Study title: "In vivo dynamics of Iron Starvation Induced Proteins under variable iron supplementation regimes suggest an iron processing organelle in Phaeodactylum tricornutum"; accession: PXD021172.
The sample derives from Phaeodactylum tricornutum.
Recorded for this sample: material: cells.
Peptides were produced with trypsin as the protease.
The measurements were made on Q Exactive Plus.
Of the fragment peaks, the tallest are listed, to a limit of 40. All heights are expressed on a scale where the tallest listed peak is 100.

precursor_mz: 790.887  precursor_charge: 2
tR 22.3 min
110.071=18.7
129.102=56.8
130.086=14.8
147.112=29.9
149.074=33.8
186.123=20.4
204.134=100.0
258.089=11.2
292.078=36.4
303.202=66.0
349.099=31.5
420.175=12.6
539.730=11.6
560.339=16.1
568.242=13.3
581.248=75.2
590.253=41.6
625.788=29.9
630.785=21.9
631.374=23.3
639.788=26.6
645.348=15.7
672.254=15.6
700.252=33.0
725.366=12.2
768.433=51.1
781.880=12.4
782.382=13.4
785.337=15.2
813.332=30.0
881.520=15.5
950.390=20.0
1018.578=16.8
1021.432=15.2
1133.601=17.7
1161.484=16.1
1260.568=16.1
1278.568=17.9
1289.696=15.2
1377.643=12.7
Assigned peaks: 147.112 is y1, 204.134 is y2, 303.202 is y3, 560.339 is y6, 631.374 is y7, 768.433 is y8, 881.520 is y9, 1018.578 is y10, 1133.601 is y11, 1289.696 is y13, 645.348 is y13++, 725.366 is y14++, 292.078 is b2, 349.099 is b3, 700.252 is b6, 813.332 is b7, 950.390 is b8, 1021.432 is b9, 539.730 is b10++, 590.253 is b11++, 1278.568 is b12, 639.788 is b12++, 1377.643 is b13, 129.102 is y1-H2O, 130.086 is y1-NH3, 186.123 is y2-H2O, 1161.484 is b11-H2O, 581.248 is b11-H2O++, 1260.568 is b12-H2O, 630.785 is b12-H2O++, 672.254 is a6, 785.337 is a7, 781.880 is precursor-H2O++, 110.071 is imm. H, 782.382 is precursor-H2O++ isotope
Rank 1: MC[Carbamidomethyl]GVDHIHAGTVVGK
Match confidence: very high, 99%
Chemical formula: C66H109N21O20S2
Intensity explained: 90%
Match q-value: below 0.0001
Protein's organism: Phaeodactylum tricornutum
Measured neutral mass: 1579.759 Da